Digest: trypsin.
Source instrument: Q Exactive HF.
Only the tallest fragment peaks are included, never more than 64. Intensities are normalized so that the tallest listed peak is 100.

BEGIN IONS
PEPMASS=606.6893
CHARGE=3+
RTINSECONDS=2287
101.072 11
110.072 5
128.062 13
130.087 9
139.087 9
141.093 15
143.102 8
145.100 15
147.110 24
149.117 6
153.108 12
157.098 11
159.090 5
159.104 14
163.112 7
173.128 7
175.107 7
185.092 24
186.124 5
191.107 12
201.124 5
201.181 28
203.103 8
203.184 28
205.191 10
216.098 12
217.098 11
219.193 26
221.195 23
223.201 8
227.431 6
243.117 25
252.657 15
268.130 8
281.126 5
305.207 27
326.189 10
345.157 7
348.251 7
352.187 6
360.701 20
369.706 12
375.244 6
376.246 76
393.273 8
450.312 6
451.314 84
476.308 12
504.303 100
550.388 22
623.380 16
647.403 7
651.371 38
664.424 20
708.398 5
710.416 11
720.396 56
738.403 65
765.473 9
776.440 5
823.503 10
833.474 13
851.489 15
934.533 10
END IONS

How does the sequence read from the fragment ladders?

Taking the precursor at m/z 606.6893 with its charge of 3+, we get a neutral mass of 1817.046 Da.

Series: y; read from: C-terminus; start: water plus a proton (19.018):
y1 451.314: +432.296 = K(+304.21)
y3 664.424: +213.110 = a mass that would fit G + R, or N + V
y4 765.473: +101.049 = T
MH+ - last y ion: 1052.58 = an unassigned stretch

The b-ion series, read from the N-terminus, with a start of 1.007 (one proton):
b1 376.246: +375.239 = A with the terminal +304.21
b2 504.303: +128.057 = Q
b3 651.371: +147.068 = F
b4 738.403: +87.032 = S
b5 851.489: +113.086 = L/I

Between the cleavages of b 851.489 and y 765.473, by the precursor mass: 202.10 = tentatively T + T

Combined: [iTRAQ8plex]-AQFSL[gap 202.10]T[gap 213.110]K[iTRAQ8plex]. These steps give only the mass of each gap. Any L could be I.

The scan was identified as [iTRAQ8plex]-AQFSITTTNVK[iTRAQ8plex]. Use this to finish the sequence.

- TT: calculated 202.095, observed 202.10
- NV: calculated 213.111, observed 213.110
Peptide mass: 1817.051 Da (calculated).

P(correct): 99%
Peaks accounted for: 101.072 imm(Q) | 175.107 internal-TT-CO | 185.092 internal-TT-H2O | 203.103 internal-TT | 216.098 internal-TN | 348.251 a1 | 376.246 b1 | 451.314 y1 | 476.308 a2 | 504.303 b2 | 623.380 a3 | 647.403 y3-NH3 | 651.371 b3 | 664.424 y3 | 720.396 b4-H2O | 738.403 b4 | 765.473 y4 | 833.474 b5-H2O | 851.489 b5